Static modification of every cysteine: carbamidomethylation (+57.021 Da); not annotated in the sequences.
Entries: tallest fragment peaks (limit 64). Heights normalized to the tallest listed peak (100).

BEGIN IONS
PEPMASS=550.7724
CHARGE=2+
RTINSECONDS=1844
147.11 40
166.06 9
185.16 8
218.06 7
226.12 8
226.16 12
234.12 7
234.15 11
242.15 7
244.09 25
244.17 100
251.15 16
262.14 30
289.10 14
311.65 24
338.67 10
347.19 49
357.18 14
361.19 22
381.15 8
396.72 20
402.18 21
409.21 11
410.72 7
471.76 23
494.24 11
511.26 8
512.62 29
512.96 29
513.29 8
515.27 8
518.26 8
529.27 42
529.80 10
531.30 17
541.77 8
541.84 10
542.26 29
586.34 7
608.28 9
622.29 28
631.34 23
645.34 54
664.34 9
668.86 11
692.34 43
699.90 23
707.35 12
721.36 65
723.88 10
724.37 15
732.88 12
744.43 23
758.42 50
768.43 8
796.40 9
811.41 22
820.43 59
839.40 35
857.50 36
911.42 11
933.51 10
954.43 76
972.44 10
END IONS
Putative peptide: (carb)-DRITYFDK
Estimated confidence: 0.75
Peak labels:
147.11	y1+
262.14	y2+
409.21	y3+
471.76	y7++
529.27	b4+
692.34	b5+
839.40	b6+
954.43	b7+
511.26	b4-H2O+
664.34	a5+
811.41	a6+
541.77	prec-H2O++
542.26	prec-NH3++

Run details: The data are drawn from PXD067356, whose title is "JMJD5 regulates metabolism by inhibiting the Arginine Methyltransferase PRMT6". Species in the dataset: Homo sapiens and Mus musculus. Cleaved with trypsin. Fragmentation was carried out by HCD, with Orbitrap Fusion Lumos as the instrument.